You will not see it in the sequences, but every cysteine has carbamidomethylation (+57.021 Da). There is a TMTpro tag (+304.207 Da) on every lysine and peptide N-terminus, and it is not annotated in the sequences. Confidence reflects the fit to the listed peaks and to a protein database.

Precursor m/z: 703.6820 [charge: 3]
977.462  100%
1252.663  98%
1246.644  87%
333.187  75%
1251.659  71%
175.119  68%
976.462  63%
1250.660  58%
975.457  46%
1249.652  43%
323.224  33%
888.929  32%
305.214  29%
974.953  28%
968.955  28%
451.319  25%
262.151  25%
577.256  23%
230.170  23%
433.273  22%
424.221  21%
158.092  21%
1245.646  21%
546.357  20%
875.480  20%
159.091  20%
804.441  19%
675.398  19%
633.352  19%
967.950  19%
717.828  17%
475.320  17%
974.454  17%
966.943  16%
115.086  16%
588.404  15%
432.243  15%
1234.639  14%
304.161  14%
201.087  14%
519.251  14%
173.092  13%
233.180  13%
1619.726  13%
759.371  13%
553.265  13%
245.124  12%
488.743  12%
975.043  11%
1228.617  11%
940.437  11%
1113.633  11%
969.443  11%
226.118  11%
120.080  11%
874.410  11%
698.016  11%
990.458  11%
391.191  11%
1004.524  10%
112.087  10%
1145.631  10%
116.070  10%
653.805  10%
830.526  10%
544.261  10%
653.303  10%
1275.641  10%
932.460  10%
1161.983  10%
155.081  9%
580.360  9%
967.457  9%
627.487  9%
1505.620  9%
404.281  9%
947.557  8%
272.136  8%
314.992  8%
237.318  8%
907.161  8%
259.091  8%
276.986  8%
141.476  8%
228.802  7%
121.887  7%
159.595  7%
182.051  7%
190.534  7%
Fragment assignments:
  112.087 Imm-R-NH3
  158.092 y1-NH3
  175.119 y1
  245.124 y2-NH3
  262.151 y2
  305.214 tag ion
  333.187 y3
  424.221 y8++
  433.273 b1
  488.743 y9++
  519.251 y5
  544.261 y10-H2O++
  546.357 b2
  553.265 y10++
  653.303 y12++
  653.805 y12++ 13C
  675.398 b3
  717.828 y13++
  759.371 y7-NH3
  804.441 b4
  875.480 b5
  888.929 b13++
  1004.524 b6
Top hit: QLEEAEEEATRAN[Deamidated]ASR (confidence 99%)
Modifications: deamidation on N13; Calculated mass: 2108.0306 Da; Cleavages seen: 12 of 15; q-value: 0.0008; Source protein: Myosin-10 (MYH10, P35580); Precursor neutral mass: 2108.024 Da; Residues whose order the peaks leave open: A9-R11, A12-N13

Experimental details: The analysed material came from Homo sapiens. Digestion enzyme: trypsin. Spectra were recorded on Orbitrap Exploris 480 using HCD fragmentation.